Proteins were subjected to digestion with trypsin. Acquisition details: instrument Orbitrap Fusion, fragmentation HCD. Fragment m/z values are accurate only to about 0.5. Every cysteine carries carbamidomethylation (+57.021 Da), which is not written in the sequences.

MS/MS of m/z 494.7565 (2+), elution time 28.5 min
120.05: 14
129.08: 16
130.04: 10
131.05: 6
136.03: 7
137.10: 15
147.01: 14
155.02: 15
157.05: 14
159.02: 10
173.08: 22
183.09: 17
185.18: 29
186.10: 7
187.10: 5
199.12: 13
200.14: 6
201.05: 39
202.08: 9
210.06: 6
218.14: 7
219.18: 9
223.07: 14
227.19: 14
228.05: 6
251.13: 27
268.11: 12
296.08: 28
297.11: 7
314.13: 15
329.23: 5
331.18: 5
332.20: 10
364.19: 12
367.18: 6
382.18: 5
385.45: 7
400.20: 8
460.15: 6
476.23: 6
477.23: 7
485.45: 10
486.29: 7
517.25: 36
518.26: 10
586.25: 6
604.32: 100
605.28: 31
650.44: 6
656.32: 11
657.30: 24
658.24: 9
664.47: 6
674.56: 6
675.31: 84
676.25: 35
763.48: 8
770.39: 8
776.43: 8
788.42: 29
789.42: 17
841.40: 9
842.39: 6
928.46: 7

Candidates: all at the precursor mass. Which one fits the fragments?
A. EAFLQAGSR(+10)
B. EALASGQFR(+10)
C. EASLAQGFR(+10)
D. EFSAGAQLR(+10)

Answer: B

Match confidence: near certain
Fragment assignments: y1 (185.18); y2 (332.20); y3 (460.15); y4 (517.25); y5 (604.32); y6 (675.31); y7 (788.42); b2 (201.05); b3 (314.13); b7 (657.30); y5-H2O (586.25); y7-H2O (770.39); y8-H2O (841.40); b2-H2O (183.09); b3-H2O (296.08); b4-H2O (367.18); a2 (173.08); a8 (776.43); imm(F) (120.05); y4 M+1 (518.26); y5 M+1 (605.28); b7 M+1 (658.24); y6 M+1 (676.25); y7 M+1 (789.42)